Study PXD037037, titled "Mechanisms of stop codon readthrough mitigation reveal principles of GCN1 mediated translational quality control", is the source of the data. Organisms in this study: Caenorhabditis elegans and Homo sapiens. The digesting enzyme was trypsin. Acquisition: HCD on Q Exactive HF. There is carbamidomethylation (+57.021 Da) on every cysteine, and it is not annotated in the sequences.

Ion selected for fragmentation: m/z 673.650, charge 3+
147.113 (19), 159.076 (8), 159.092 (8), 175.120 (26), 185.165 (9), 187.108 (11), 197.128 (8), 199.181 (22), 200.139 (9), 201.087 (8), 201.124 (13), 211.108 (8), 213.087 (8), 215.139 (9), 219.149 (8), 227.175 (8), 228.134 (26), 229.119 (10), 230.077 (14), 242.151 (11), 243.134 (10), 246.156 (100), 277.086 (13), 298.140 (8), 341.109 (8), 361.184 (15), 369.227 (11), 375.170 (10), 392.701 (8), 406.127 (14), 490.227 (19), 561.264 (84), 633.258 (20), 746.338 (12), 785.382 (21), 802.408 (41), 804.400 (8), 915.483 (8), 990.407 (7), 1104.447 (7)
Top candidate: VQM[+15.9949]EELEDNLQIAEDAR (99%)
Modified residues: oxidation on M3; Elemental formula: C82H135N23O34S; Monoisotopic mass: 2017.9262 Da; Backbone bonds with an ion: 12 of 16; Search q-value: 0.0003; From protein: Myosin-11 (nmy-1, Q20641); Neutral mass: 2017.928 Da; Stretches of unproven order: V1-Q2, E7-D8, Q11-I12
Annotated peaks: 175.120 y(1), 200.139 a(2), 201.087 int AE, 211.108 b(2)-NH3, 215.139 int EL-CO, 228.134 b(2), 230.077 int DN, 242.151 int LQ, 243.134 int EL, 246.156 y(2), 277.086 int M[+15.9949]E, 361.184 y(3), 375.170 b(3), 392.701 y(7)-H2O 2+, 406.127 int M[+15.9949]EE, 490.227 y(4), 561.264 y(5), 633.258 b(5), 746.338 b(6), 785.382 y(7)-NH3, 802.408 y(7), 915.483 y(8), 990.407 b(8), 1104.447 b(9)